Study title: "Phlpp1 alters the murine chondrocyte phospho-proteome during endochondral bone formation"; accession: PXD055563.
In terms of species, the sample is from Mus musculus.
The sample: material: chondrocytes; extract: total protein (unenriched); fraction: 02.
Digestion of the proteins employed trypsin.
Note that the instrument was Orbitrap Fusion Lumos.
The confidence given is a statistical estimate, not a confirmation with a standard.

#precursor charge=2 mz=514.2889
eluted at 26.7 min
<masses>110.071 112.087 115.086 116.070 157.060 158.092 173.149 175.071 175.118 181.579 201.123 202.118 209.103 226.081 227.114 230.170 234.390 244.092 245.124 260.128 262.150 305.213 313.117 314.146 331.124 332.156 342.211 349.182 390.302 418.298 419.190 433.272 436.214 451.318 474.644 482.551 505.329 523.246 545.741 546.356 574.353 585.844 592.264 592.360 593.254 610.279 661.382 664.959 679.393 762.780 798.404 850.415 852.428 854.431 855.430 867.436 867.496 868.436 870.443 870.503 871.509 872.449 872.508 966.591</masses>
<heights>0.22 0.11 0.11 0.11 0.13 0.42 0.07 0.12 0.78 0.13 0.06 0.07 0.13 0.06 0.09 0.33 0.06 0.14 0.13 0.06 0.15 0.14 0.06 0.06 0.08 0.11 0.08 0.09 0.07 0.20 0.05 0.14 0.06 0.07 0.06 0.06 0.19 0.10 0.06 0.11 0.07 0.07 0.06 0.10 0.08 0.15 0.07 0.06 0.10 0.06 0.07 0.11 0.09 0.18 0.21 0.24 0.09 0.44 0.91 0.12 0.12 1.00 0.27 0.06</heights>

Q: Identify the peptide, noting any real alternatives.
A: (tmtpro)-LSSSSSR
Confidence: confident

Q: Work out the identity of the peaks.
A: 175.118 is y1 | 158.092 is y1-NH3 | 418.298 is b1 | 505.329 is b2 | 262.150 is y2 | 610.279 is y6 | 305.213 is whole tag | 245.124 is y2-NH3 | 112.087 is imm. R-NH3 | 332.156 is y3-NH3 | 592.360 is b3 | 679.393 is b4 | 523.246 is y5 | 349.182 is y3 | 593.254 is y6-NH3 | 574.353 is b3-H2O | 661.382 is b4-H2O | 390.302 is a1 | 592.264 is y6-H2O | 436.214 is y4 | 419.190 is y4-NH3

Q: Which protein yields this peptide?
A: Cilia- and flagella-associated protein 97 (Cfap97, Q6ZPR1), residues 192 to 198; number of other genes with the same peptide: 2.

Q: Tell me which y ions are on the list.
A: y1, y2, y3, y4, y5 and y6.

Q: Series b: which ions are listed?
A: b1, b2, b3 and b4.